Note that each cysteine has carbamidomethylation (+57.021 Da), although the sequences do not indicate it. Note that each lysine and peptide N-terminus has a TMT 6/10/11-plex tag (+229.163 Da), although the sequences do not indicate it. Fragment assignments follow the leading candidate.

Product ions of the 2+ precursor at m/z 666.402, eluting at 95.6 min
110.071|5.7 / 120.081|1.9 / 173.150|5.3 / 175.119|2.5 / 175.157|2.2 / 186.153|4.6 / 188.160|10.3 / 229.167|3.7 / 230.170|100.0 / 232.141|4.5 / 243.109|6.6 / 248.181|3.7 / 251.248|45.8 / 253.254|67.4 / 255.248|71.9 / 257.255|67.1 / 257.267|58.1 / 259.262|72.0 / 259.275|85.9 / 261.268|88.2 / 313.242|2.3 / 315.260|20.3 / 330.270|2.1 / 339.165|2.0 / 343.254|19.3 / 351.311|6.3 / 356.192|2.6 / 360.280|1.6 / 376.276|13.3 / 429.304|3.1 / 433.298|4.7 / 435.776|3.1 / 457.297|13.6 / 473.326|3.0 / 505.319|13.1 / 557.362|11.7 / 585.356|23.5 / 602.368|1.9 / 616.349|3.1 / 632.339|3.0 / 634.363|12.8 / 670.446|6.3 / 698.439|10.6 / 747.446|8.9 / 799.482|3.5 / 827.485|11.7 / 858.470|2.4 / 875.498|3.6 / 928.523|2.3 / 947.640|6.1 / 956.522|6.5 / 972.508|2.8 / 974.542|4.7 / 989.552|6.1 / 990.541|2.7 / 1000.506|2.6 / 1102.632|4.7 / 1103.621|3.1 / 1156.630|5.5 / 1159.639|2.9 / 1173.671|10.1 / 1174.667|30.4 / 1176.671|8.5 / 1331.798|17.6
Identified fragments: y1 +K 376.28; y2 +E 505.32; y3 +E 634.36; y4 +L 747.45; y5 +Q 875.50; y6 +N 989.55; b1 +L 343.25; b2 +N 457.30; b3 +Q 585.36; b4 +L 698.44; b5 +E 827.49; b6 +E 956.52; y3-H2O 616.35; y5-NH3 858.47; a1 315.26; a2 429.30; a3 557.36; a4 670.45; a5 799.48; parent 1331.80; tag ion 230.17
Top hit: LNQLEEK, probability 98%
PTMs: only the fixed ones
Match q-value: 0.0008
Residues whose order the peaks leave open: none

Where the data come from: The specimen is from Mytilus galloprovincialis. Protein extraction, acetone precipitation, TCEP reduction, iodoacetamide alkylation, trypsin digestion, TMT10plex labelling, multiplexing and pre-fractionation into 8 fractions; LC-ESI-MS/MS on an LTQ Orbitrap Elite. Protease for the digest: trypsin. Recorded on LTQ Orbitrap Elite.